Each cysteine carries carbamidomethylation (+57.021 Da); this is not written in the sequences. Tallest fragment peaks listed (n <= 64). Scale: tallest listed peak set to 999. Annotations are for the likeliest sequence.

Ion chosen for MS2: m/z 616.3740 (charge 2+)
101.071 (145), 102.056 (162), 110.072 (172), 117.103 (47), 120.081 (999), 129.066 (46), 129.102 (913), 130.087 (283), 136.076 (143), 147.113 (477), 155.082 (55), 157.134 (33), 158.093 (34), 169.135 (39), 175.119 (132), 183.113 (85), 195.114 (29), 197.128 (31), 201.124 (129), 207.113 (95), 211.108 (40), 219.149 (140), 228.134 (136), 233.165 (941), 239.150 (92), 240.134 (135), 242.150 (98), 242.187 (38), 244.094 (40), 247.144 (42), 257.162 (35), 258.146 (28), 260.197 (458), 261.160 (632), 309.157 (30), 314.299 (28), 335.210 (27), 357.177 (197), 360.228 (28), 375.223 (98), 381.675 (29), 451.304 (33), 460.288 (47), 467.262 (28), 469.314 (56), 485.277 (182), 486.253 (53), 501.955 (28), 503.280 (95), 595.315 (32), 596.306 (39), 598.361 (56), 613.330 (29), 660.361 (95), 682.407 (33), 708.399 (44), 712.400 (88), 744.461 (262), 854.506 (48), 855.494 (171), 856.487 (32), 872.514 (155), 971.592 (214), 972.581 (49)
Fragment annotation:
147.11	y1 +K
260.20	y2 +L
375.22	y3 +D
503.28	y4 +Q
744.46	y6 +KL
872.51	y7 +Q
971.59	y8 +V
261.16	b2 +LF
360.23	b3 +V
129.10	y1-H2O
130.09	y1-NH3
242.19	y2-H2O
485.28	y4-H2O
486.25	y4-NH3
854.51	y7-H2O
855.49	y7-NH3
233.17	a2
219.15	int. FV-CO
228.13	int. VQ
242.15	int. LQ
244.09	int. QD
247.14	int. FV
257.16	int. QK
357.18	int. LQD
469.31	int. VQKL
101.07	imm. Q
120.08	imm. F
First choice: LFVQKLQDLK - near certain
Calculated mass: 1230.7336 Da | Error: -0.1 ppm | Matched intensity: 75% | Bond coverage: 7 of 9 | Residues the ladder does not order: L1-F2, K5-L6

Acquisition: The sample comes from Homo sapiens. Recorded for this sample: material: peripheral blood mononuclear cells; treatment: inflammatory stimulation; extract: cytoplasmic protein fraction; method: Q Exactive, shotgun LC-MS/MS. The proteins were cleaved with trypsin. Precursor fragmentation: HCD.